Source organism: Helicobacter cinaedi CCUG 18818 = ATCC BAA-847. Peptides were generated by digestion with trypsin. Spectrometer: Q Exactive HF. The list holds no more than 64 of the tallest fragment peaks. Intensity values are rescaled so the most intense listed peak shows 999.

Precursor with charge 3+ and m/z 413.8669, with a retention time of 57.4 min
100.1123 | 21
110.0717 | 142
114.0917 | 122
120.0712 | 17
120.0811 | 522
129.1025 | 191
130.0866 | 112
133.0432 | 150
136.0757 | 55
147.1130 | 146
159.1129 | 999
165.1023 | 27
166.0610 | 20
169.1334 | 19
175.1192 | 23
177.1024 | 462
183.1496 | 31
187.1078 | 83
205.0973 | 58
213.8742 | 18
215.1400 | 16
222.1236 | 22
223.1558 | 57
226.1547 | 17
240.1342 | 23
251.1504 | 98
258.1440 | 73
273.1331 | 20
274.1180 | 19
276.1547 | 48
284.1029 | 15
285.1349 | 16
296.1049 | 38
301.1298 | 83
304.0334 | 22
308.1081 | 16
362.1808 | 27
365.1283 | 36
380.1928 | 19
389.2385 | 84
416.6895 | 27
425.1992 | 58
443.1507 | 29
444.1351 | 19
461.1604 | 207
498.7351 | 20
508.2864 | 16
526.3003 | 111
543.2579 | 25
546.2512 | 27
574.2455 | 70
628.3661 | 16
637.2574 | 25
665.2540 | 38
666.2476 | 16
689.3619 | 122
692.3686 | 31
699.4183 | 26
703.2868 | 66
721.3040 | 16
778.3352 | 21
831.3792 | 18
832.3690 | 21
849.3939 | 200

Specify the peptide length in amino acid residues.
10 amino acid residues.

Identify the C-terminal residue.
Residue: lysine (K).

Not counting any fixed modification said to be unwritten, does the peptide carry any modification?
Yes. Reportable: carbamidomethylation on C5.

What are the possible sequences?
SVGFC[Carbamidomethyl]YHIEK
ID confidence: confident
Lower-ranked matches: none found

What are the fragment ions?
159.1129: a2+ | 120.0811: imm. F | 177.1024: internal GF-CO | 461.1604: internal C[Carbamidomethyl]YH | 849.3939: y6+ | 129.1025: y1-H2O+ | 133.0432: imm. C(cam) | 147.1130: y1+ | 110.0717: imm. H | 689.3619: y5+ | 130.0866: y1-NH3+ | 526.3003: y4+ | 251.1504: internal HI | 389.2385: y3+ | 301.1298: internal YH | 187.1078: b2+ | 258.1440: y2-H2O+ | 574.2455: internal C[Carbamidomethyl]YHI | 205.0973: internal GF | 425.1992: y6++ | 223.1558: internal HI-CO | 136.0757: imm. Y | 276.1547: y2+ | 365.1283: internal GFC[Carbamidomethyl] | 362.1808: internal HIE-H2O | 416.6895: y6-NH3++ | 543.2579: internal YHIE | 832.3690: y6-NH3+ | 273.1331: internal YH-CO | 498.7351: y7++ | 380.1928: internal HIE | 831.3792: y6-H2O+ | 508.2864: y4-H2O+ | 308.1081: internal FC[Carbamidomethyl]